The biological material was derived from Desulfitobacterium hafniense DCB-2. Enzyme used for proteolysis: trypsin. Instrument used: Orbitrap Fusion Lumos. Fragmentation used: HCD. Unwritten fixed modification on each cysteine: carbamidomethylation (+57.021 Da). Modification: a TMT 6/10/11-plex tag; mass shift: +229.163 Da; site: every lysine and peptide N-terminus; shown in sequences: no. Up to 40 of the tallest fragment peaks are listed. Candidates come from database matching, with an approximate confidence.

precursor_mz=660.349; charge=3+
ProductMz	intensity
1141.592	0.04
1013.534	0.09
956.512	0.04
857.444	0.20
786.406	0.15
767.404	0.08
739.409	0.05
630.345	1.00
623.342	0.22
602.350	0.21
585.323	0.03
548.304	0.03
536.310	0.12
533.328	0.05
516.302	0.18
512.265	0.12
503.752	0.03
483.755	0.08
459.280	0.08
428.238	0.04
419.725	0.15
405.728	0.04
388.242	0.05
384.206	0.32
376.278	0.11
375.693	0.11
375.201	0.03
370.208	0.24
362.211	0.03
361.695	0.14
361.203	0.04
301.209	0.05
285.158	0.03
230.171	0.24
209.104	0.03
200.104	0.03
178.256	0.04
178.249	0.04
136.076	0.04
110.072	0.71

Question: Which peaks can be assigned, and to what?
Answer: 110.072: Imm-H, 136.076: Imm-Y, 200.104: internal-AQ, 209.104: internal-HA, 230.171: cleaved tag, 285.158: internal-QGV, 301.209: b_1, 375.201: b_6-H2O^2+, 375.693: b_6-NH3^2+, 376.278: y_1, 384.206: b_6^2+, 388.242: b_2, 419.725: b_7^2+, 459.280: b_3, 483.755: b_8^2+, 503.752: b_9-NH3^2+, 512.265: b_9^2+, 516.302: b_4, 536.310: y_2, 602.350: a_5, 623.342: y_3, 630.345: b_5, 739.409: a_6, 767.404: b_6, 786.406: y_4, 857.444: y_5, 956.512: y_6, 1013.534: y_7, 1141.592: y_8

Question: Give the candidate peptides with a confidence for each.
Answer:
#1 ASAGNHAQGVAYSCK, 99%